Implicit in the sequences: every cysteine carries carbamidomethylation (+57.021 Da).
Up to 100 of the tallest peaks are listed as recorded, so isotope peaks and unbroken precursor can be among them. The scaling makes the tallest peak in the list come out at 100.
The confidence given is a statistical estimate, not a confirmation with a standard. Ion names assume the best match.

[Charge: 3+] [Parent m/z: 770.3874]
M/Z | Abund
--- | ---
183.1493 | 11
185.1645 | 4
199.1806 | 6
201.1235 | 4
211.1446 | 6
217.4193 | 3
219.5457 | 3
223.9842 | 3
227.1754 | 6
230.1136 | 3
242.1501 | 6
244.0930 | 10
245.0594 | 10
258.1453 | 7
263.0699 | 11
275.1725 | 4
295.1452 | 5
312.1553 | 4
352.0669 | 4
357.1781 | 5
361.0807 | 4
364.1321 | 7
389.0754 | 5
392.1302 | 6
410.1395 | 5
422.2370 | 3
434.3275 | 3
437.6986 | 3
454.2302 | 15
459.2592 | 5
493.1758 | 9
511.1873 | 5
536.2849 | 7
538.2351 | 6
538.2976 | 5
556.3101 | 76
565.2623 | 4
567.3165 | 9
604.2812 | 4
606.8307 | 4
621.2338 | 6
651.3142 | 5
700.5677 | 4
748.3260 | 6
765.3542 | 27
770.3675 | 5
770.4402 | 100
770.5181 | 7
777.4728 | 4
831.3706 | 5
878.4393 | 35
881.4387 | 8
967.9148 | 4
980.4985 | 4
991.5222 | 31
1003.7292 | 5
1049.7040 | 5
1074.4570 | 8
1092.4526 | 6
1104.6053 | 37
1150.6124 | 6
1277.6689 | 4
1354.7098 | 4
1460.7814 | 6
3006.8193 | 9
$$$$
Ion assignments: 183.1493 is PI-28 internal | 199.1806 is IL-28 internal | 211.1446 is PI internal | 227.1754 is IL internal | 230.1136 is TQ internal | 244.0930 is NE internal | 245.0594 is b2-18 | 258.1453 is y2-17 | 263.0699 is b2 | 275.1725 is y2 | 357.1781 is INE internal | 392.1302 is b3-18 | 410.1395 is b3 | 422.2370 is y3 | 454.2302 is PINE internal | 493.1758 is b4-18 | 511.1873 is b4 | 536.2849 is y4 | 567.3165 is PINEI internal | 621.2338 is b5-18 | 651.3142 is y5 | 748.3260 is y6-17 | 765.3542 is y6 | 831.3706 is b7-18 | 878.4393 is y7 | 991.5222 is y8 | 1074.4570 is b9-18 | 1104.6053 is y9 | 1460.7814 is y12
First choice: (+27.99)-M(+15.99)SFTQPINEILILNDNFQK (75%); alternatively M(+15.99)S(+27.99)FTQPINEILILNDNFQK (10%)
Positional isomers that this scan does not fully resolve.
Source protein: Nucleoporin NUP82 (NUP82, P40368); Location: 479-497; Observed mass: 2308.140 Da

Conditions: Organism(s): Saccharomyces cerevisiae. Sample details: material: affinity pull-down eluate. Digest: trypsin. Instrument used: Orbitrap Fusion Lumos. Processing: isotope clusters collapsed and converted to charge 1; other peaks left as measured.